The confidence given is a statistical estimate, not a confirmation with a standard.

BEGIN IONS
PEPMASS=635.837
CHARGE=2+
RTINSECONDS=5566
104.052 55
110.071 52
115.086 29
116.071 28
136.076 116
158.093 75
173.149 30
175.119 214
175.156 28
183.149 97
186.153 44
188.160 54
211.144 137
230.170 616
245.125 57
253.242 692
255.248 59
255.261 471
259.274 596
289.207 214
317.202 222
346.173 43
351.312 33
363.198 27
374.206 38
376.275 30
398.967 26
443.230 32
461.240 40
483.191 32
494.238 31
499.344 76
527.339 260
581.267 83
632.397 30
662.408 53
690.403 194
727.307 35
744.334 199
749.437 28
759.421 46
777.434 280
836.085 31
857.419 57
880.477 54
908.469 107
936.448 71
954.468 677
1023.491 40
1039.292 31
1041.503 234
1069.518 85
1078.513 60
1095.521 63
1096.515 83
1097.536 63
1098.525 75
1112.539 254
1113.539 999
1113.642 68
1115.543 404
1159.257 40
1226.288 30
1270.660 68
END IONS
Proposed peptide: (+229.16)-SPLYSMTSR (near certain, 99%)
Molecular formula: C52[13C]4H92N13[15N]O17S
Calculated mass: 1269.6590 Da
Matched intensity: 44%
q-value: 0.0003
Protein match: Outer dense fiber protein 3 (MGAL_10B080979, A0A8B6DGA0)
Position in protein: 194-202
Organism: Mytilus galloprovincialis
Observed mass: 1269.659 Da
Residues the ladder does not order: T7-S8
Matched peaks: y8 954.468 | cleaved tag 230.170 | b5 777.434 | b3 527.339 | b1 317.202 | y1 175.119 | a1 289.207 | y6 744.334 | b4 690.403 | Imm-Y 136.076 | b6 908.469 | y5 581.267 | a3 499.344 | y1-NH3 158.093 | p 1270.660 | y2-NH3 245.125 | y7 857.419 | Imm-M 104.052 | a6 880.477 | a4 662.408 | b5-H2O 759.421 | y3-NH3 346.173 | int PLYS 461.240 | int PLY 374.206 | y6-NH3 727.307 | int YSMT 483.191 | y4 494.238 | a5 749.437 | y3 363.198

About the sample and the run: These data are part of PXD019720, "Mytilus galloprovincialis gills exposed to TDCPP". Source organism: Mytilus galloprovincialis. Sample details: run type: fraction series; material: gills; mixed conditions: control, solvent control (acetone) and TDCPP 10 µg/L at 7 and 28 days; extract: high pH reversed-phase peptide fraction; fraction: fraction 6. For digestion, trypsin was used. Instrument = LTQ Orbitrap Elite.